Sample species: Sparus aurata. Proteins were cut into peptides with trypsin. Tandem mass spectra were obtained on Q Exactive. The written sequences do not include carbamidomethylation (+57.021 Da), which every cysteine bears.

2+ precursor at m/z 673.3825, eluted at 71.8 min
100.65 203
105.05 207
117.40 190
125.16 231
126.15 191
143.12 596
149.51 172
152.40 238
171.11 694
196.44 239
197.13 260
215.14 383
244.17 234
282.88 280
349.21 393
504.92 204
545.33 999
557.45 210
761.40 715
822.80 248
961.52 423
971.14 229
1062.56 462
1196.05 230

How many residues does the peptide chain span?
A total of 13 residues.

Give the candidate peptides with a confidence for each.
GLITSISEPVTTK (0.99)

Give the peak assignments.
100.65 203 unknown
105.05 207 unknown
117.40 190 unknown
125.16 231 unknown
126.15 191 unknown
143.12 596 a2
149.51 172 unknown
152.40 238 unknown
171.11 694 b2
196.44 239 unknown
197.13 260 internal PV
215.14 383 internal IT
244.17 234 unknown
282.88 280 unknown
349.21 393 y3
504.92 204 unknown
545.33 999 y5
557.45 210 unknown
761.40 715 y7
822.80 248 unknown
961.52 423 y9
971.14 229 unknown
1062.56 462 y10
1196.05 230 unknown

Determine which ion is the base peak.
Ion: y5. m/z: 545.33. Corresponds to the last 5 residues (PVTTK), charge 1+.

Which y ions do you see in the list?
y3, y5, y7, y9 and y10.